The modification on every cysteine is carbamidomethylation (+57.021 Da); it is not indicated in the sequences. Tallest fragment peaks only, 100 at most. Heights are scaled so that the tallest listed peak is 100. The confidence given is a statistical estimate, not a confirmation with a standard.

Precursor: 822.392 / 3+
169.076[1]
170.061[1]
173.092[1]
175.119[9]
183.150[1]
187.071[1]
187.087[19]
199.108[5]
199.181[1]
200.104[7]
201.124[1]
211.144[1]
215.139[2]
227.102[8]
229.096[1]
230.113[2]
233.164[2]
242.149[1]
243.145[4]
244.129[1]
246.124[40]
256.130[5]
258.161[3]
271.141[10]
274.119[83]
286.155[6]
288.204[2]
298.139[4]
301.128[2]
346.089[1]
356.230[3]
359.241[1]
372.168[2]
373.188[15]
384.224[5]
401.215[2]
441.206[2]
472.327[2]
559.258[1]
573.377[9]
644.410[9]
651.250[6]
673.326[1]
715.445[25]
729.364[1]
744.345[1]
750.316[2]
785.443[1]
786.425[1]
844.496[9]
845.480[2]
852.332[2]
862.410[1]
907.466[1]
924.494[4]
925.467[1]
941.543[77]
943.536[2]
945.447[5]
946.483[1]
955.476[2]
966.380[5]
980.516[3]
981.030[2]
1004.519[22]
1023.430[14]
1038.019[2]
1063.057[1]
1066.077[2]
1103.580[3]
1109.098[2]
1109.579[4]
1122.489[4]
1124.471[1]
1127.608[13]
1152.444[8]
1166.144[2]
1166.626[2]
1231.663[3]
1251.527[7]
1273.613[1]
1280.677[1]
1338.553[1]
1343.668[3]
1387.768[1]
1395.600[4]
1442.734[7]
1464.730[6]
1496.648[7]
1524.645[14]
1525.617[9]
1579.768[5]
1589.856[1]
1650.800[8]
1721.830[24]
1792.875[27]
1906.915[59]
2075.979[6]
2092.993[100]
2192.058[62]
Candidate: SWVWNAAADVSEGEPEAATLAIR plus a sodium ion in place of a proton (+21.982 Da), site not determined, 0.90
Fragment ions: 173.092 -> int AT, 175.119 -> y1, 187.071 -> int EG, 199.108 -> int EP-CO, 215.139 -> int TL, 227.102 -> int EP, 244.129 -> int AAT, 246.124 -> a2, 258.161 -> int WV-CO, 274.119 -> b2, 286.155 -> int WV, 288.204 -> y2, 298.139 -> int PEA, 301.128 -> int WN, 359.241 -> y3, 372.168 -> int WNA, 373.188 -> b3, 472.327 -> y4, 573.377 -> y5, 644.410 -> y6, 715.445 -> y7, 744.345 -> b6, 844.496 -> y8, 941.543 -> y9, 945.447 -> y19-NH3++, 1023.430 -> b9, 1122.489 -> b10, 1127.608 -> y11, 1343.668 -> y13, 1395.600 -> b13, 1442.734 -> y14, 1496.648 -> a14, 1524.645 -> b14, 1579.768 -> y15, 1650.800 -> y16, 1721.830 -> y17, 1792.875 -> y18, 1906.915 -> y19, 2075.979 -> y20-NH3, 2092.993 -> y20, 2192.058 -> y21

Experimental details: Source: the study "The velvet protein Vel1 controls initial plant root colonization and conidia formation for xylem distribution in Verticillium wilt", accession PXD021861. Species sampled: Verticillium dahliae JR2. Recorded for this sample: strain: JR2; material: mycelium; medium: potato dextrose medium; time: 72 h growth; extract: GFP-Trap affinity pull-down. Protease: trypsin. Measured on Q Exactive HF. Peaks come from MaxQuant's processed lists, in which most multiply charged fragments are given as 1+.